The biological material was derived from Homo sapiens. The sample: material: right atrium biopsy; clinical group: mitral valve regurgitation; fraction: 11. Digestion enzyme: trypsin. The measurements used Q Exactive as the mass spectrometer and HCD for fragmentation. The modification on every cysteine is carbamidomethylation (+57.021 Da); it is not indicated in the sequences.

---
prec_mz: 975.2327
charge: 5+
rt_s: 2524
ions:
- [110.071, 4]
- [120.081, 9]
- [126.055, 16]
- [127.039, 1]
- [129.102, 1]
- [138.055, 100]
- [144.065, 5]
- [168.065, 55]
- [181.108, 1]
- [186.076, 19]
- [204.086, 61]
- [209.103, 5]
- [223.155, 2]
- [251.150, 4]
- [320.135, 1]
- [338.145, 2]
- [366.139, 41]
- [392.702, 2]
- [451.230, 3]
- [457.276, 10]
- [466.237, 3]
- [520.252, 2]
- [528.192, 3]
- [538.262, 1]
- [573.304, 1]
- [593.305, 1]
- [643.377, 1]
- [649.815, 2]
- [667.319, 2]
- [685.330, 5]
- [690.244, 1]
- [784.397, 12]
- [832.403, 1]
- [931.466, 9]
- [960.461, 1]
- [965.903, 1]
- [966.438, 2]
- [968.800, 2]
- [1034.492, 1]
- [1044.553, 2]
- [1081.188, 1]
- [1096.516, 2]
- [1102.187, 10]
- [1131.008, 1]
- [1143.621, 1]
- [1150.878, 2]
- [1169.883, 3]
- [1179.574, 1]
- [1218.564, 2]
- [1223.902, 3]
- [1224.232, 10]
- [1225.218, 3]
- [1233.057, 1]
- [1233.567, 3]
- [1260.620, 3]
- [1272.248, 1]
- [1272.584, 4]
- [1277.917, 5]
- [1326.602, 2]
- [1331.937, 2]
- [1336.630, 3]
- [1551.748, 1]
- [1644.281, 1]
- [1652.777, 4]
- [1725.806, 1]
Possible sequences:
- HAELSFVFLTDGVTGN[Glycan:HexNAc4Hex5Fuc1]DSLHESAHSM[Oxidation]RK with an M+2 precursor - 0.90
Modified residues: an N-glycan of composition HexNAc4Hex5Fuc1 on N16 and oxidation on M26; Monoisotopic mass: 4869.1068 Da; Bonds covered: 12 of 27; Taxon: Homo sapiens; Precursor neutral mass: 4871.127 Da (M+2 peak)
Peak assignments:
138.055,HexNAc fragment oxonium
204.086,HexNAc oxonium
168.065,HexNAc-2H2O oxonium
366.139,HexHexNAc oxonium
186.076,HexNAc-H2O oxonium
784.397,b7+
1224.232,Y3+++ isotope
1102.187,Y1+++
120.081,F immonium
931.466,b8+
685.330,b6+
1277.917,Y4+++
209.103,b2+
144.065,HexNAc fragment oxonium
1652.777,Y1++
110.071,H immonium
251.150,internal LH
1223.902,Y3+++
528.192,Hex2HexNAc oxonium
1169.883,Y2+++
466.237,b8++
1260.620,b11+
451.230,b4+
1331.937,Y5+++
1044.553,b9+
1218.564,Y2+Fuc+++
667.319,b6-H2O+
649.815,y11++
223.155,internal LH-CO
338.145,b3+
1150.878,Y1+Fuc+++
392.702,b7++
520.252,b5-H2O+
573.304,b10++
1725.806,Y1+Fuc++
538.262,b5+
320.135,b3-H2O+
1034.492,Y0+++
832.403,y7+
129.102,y1-H2O+
181.108,a2+